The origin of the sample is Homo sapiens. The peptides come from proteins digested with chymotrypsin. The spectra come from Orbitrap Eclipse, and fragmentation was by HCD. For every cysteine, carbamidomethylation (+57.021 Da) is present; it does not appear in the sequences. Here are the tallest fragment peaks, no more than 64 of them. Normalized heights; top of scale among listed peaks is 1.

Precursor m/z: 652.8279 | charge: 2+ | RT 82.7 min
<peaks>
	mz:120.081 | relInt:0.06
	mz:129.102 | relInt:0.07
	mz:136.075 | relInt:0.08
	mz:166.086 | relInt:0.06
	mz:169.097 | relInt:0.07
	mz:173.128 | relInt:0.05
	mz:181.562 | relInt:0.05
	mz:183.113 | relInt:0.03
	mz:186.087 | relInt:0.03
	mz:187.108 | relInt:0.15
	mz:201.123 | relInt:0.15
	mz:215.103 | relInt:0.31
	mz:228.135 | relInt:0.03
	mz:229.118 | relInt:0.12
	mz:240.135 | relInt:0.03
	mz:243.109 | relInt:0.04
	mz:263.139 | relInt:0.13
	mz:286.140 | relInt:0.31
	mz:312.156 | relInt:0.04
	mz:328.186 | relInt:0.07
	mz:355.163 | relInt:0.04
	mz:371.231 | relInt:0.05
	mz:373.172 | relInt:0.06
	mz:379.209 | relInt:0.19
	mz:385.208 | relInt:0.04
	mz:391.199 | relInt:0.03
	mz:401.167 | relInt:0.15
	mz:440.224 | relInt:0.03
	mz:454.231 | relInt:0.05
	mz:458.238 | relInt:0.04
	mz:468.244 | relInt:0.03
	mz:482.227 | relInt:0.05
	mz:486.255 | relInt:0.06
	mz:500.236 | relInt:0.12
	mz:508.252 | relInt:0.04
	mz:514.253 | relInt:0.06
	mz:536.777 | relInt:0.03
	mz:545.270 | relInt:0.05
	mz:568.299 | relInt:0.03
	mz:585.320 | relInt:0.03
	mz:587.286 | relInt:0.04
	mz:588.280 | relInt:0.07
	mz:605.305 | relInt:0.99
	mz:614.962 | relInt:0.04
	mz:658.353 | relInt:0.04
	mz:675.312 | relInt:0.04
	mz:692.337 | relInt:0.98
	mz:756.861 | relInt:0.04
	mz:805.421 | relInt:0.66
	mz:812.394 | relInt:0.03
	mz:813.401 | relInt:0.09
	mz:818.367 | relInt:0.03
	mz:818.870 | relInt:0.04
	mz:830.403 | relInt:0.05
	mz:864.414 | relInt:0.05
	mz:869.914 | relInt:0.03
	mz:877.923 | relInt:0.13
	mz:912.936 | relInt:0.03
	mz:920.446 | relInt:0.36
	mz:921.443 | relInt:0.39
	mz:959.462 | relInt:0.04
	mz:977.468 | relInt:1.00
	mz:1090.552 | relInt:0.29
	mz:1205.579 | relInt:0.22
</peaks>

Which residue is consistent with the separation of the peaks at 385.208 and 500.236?
Measured gap 115.028 versus residue mass 115.027: a match to aspartate (D).

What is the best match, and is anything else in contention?
VDLGDLSPEGRF (99%)

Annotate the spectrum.
mz,ion
120.081,imm(F)
166.086,y(1)
173.128,LS-CO internal
183.113,LS-H2O internal
187.108,a(2)
201.123,LS internal
215.103,b(2)
229.118,DL internal
286.140,DLG internal
328.186,b(3)
373.172,GDLS internal
379.209,y(3)
385.208,b(4)
401.167,DLGD internal
440.224,PEGR internal
482.227,b(5)-H2O
500.236,b(5)
508.252,y(4)
536.777,y(10)-H2O++
588.280,y(5)-NH3
605.305,y(5)
675.312,y(6)-NH3
692.337,y(6)
805.421,y(7)
920.446,y(8)
921.443,y(8) isotope
959.462,y(9)-H2O
977.468,y(9)
1090.552,y(10)
1205.579,y(11)

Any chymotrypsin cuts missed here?
2, after L3 and L6.

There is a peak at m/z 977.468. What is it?
The annotation at m/z 977.468 is y(9), which stands for the last 9 residues (GDLSPEGRF), charge 1+.